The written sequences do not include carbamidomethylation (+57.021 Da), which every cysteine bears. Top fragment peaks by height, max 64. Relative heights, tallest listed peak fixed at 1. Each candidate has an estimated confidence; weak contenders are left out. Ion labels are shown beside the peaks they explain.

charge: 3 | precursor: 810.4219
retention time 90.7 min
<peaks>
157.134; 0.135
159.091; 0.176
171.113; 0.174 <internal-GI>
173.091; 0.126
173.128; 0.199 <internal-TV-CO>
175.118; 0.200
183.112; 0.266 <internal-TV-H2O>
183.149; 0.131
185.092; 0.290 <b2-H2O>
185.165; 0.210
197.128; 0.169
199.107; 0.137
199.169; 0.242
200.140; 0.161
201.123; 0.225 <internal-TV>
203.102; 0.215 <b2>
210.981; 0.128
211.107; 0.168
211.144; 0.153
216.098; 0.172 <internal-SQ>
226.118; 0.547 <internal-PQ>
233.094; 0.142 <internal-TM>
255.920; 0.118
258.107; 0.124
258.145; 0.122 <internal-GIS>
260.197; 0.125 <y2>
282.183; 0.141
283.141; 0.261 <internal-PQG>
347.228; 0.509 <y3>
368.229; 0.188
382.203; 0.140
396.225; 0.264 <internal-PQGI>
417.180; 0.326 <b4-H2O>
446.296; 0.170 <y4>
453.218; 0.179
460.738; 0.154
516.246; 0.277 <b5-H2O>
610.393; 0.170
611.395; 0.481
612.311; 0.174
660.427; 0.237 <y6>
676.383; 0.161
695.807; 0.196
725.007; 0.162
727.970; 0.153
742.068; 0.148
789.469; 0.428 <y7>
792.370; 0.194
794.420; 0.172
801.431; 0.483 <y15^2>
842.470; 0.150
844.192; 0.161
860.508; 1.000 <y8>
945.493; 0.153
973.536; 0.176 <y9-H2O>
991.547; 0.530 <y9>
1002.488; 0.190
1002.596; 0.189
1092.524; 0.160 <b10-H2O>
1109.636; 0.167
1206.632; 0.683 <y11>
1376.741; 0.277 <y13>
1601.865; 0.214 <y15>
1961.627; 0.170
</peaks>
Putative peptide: TTMTVFFPQGISQMAETLVSIK
Confidence: high
Could also be: none in contention
Mods: none
Chemical formula: C109H177N25O33S2
Monoisotopic mass: 2428.2382 Da
Error: +2.3 ppm
Backbone bonds with an ion: 11 of 21
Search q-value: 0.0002
Observed mass: 2428.244 Da

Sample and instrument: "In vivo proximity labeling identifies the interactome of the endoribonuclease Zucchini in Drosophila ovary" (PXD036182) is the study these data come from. Sample source (organism): Drosophila melanogaster. Proteolysis: trypsin. Instrument used: Orbitrap Eclipse. Fragmentation used: HCD.